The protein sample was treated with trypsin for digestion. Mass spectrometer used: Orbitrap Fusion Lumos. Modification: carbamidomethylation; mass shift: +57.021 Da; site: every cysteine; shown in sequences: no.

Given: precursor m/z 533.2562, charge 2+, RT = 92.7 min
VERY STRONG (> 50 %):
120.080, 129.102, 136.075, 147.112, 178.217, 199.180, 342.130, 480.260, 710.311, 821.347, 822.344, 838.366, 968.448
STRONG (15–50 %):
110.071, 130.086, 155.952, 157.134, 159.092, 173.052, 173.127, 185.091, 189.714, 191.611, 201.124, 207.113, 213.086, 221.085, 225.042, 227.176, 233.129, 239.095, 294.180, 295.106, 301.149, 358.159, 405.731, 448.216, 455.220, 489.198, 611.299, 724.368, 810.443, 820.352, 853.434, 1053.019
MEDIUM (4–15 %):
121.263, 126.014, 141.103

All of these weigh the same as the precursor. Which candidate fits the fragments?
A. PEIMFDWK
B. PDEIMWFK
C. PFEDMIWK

Which one? B, PDEIMWFK.

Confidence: high, 99%
Explained peaks: 120.080 immonium F | 129.102 y(1)-H2O | 130.086 y(1)-NH3 | 147.112 y(1) | 159.092 immonium W | 185.091 a(2) | 213.086 b(2) | 294.180 y(2) | 342.130 b(3) | 358.159 int. DEI | 455.220 b(4) | 480.260 y(3) | 489.198 int. DEIM | 611.299 y(4) | 853.434 y(6) | 968.448 y(7)